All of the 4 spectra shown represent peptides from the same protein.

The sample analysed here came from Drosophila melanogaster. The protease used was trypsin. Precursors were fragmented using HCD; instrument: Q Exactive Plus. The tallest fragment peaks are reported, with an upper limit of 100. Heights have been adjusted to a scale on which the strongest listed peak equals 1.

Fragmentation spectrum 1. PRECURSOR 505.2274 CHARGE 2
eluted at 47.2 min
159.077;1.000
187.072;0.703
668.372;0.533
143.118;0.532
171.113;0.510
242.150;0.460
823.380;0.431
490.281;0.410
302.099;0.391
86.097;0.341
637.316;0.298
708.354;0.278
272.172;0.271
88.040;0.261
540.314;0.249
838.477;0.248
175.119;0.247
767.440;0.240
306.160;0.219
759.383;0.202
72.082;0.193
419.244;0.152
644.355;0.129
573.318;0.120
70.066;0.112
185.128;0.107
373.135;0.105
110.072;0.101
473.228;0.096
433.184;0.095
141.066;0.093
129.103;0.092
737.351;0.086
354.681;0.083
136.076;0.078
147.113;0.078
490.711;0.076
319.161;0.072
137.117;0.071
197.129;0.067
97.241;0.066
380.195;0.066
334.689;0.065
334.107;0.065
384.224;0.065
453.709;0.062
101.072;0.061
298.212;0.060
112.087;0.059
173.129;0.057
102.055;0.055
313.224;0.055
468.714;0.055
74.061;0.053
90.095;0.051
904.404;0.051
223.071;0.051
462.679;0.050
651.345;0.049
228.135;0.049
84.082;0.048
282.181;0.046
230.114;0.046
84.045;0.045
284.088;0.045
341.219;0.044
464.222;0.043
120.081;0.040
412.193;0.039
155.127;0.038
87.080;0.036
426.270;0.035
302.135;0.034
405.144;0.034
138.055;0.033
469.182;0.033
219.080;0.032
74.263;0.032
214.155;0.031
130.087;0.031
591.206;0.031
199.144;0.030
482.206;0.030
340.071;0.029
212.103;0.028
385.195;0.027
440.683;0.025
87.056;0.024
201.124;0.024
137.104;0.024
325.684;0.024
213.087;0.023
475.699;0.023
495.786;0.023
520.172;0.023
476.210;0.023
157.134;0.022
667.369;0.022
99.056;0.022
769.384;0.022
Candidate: DADAM(ox)ALMR, very strong
Peak identities: 86.097 immonium L/I, 88.040 a1, 112.087 immonium R-NH3, 157.134 int(AL-CO), 159.077 a2, 175.119 y1, 185.128 int(AL), 187.072 b2, 219.080 int(AM(ox)), 284.088 b3-H2O, 302.099 b3, 306.160 y2, 319.161 y5 2+, 334.107 int(DAM(ox)), 354.681 y6 2+, 373.135 b4, 380.195 y7-CH4SO 2+, 405.144 int(ADAM(ox)), 412.193 y7 2+, 419.244 y3, 473.228 prec-CH4SO 2+, 490.281 y4, 520.172 b5, 573.318 y5-CH4SO, 591.206 b6, 637.316 y5, 644.355 y6-CH4SO, 708.354 y6, 759.383 y7-CH4SO, 823.380 y7

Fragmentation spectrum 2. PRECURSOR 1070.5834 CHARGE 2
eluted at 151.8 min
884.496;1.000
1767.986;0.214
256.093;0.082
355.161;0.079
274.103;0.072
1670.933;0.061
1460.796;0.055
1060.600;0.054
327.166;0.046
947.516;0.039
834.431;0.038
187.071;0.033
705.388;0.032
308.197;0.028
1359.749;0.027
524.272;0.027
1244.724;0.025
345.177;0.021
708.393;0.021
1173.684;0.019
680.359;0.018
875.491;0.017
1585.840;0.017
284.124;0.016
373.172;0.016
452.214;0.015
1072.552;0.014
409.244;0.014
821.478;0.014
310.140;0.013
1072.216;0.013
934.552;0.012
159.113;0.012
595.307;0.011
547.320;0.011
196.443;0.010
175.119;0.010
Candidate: GESVPPITDAILLESATSLAR, very strong
Peak identities: 175.119 y1, 187.071 b2, 256.093 b3-H2O, 274.103 b3, 308.197 int(PPI), 345.177 a4, 355.161 b4-H2O, 373.172 b4, 409.244 int(PPIT), 452.214 b5-H2O, 524.272 int(PPITD), 547.320 y5, 595.307 int(PPITDA), 680.359 b7, 705.388 y7, 834.431 y8, 875.491 y17-H2O 2+, 884.496 y17 2+, 947.516 y9, 1060.600 y10, 1173.684 y11, 1244.724 y12, 1359.749 y13, 1460.796 y14, 1670.933 y16, 1767.986 y17

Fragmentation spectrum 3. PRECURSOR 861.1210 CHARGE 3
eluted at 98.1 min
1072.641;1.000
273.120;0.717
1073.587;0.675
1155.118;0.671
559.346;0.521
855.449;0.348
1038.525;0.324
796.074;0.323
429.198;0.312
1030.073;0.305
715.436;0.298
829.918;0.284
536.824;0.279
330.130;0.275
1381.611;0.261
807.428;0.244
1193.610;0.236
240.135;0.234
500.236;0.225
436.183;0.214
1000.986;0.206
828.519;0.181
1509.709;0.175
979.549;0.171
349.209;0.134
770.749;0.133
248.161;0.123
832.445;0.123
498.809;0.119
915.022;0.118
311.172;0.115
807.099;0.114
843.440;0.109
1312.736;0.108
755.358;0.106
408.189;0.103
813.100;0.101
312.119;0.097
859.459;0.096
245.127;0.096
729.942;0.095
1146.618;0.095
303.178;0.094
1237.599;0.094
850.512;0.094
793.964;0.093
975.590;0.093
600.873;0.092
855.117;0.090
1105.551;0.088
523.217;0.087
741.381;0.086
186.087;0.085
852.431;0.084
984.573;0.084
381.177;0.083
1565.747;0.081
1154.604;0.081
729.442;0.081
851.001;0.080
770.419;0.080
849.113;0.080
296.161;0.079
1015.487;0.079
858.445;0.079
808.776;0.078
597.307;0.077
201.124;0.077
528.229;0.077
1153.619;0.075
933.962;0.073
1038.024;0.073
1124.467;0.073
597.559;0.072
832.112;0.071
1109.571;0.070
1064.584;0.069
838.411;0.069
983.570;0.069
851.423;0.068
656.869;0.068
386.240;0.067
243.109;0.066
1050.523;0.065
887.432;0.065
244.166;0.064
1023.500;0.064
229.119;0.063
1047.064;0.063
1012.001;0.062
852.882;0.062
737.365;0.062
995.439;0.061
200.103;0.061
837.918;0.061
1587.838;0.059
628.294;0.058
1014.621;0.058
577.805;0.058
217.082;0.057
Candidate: SGQYSTEELEKEKPFLGVPITTK, very strong
Peak identities: 186.087 int(GQ), 245.127 a3, 248.161 y2, 273.120 b3, 349.209 y3, 386.240 int(KEK), 408.189 a4, 436.183 b4, 523.217 b5, 536.824 y10 2+, 559.346 y5, 600.873 y11 2+, 715.436 y7, 729.442 y13 2+, 729.942 y13 2+ isotope, 755.358 b13 2+, 770.419 y20 3+, 770.749 y20 3+ isotope, 793.964 y14 2+, 813.100 y21 3+, 828.519 y8, 832.112 y22 3+, 832.445 y22 3+ isotope, 850.512 y15 2+, 855.117 prec-H2O 3+, 855.449 prec-NH3 3+, 915.022 y16 2+, 933.962 b16 2+, 975.590 y9, 979.549 y17 2+, 995.439 b9, 1012.001 b18 2+, 1030.073 y18 2+, 1064.584 y19-H2O 2+, 1072.641 y10, 1073.587 y19 2+, 1124.467 b10, 1155.118 y20 2+, 1381.611 b12, 1509.709 b13

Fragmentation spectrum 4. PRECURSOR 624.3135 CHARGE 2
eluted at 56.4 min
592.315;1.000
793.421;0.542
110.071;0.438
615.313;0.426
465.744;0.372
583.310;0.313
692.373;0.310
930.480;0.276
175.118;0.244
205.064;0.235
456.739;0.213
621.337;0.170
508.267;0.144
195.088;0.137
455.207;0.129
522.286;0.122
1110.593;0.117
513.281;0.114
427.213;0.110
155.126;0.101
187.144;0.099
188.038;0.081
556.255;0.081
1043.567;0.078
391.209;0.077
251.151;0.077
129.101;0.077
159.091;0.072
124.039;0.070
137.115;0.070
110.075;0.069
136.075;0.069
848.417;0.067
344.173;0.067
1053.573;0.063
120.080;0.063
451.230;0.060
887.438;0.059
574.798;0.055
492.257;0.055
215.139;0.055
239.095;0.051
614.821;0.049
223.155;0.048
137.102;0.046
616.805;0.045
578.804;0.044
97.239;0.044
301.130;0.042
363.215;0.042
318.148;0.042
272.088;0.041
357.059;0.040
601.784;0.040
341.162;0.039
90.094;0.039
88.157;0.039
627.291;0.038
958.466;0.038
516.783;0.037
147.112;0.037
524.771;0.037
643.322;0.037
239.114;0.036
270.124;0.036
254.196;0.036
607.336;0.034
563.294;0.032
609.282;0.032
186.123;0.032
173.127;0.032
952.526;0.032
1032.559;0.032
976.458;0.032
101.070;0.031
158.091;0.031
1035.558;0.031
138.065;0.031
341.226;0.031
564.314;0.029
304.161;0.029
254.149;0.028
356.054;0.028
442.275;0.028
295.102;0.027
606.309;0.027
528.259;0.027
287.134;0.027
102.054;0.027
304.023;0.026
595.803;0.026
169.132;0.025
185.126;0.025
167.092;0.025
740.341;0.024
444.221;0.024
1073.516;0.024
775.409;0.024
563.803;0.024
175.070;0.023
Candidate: GM(ox)LHTAGLFER, very strong
Peak identities: 102.054 immonium E, 110.071 immonium H, 120.080 immonium F, 158.091 y1-NH3, 175.118 y1, 205.064 b2, 223.155 int(LH-CO), 239.114 int(HT), 251.151 int(LH), 254.149 b3-CH4SO, 287.134 y2-NH3, 304.161 y2, 318.148 b3, 391.209 b4-CH4SO, 427.213 a4, 451.230 y3, 455.207 b4, 456.739 y8-H2O 2+, 465.744 y8 2+, 492.257 b5-CH4SO, 513.281 y9-H2O 2+, 522.286 y9 2+, 528.259 a5, 556.255 b5, 563.294 b6-CH4SO, 563.803 y10-CH4SO 2+, 564.314 y4, 592.315 prec-CH4SO 2+, 595.803 y10 2+, 609.282 b6-H2O, 615.313 prec-H2O 2+, 621.337 y5, 627.291 b6, 692.373 y6, 775.409 y7-H2O, 793.421 y7, 930.480 y8, 1043.567 y9, 1073.516 b10

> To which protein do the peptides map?
LD05247p (Dmel\CG8839, Q7K2E1).

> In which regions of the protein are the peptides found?
GESVPPITDAILLESATSLAR (35-55), SGQYSTEELEKEKPFLGVPITTK (106-128), GMLHTAGLFER (135-145), DADAMALMR (153-161).

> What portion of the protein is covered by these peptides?
12% (64 of 529 residues).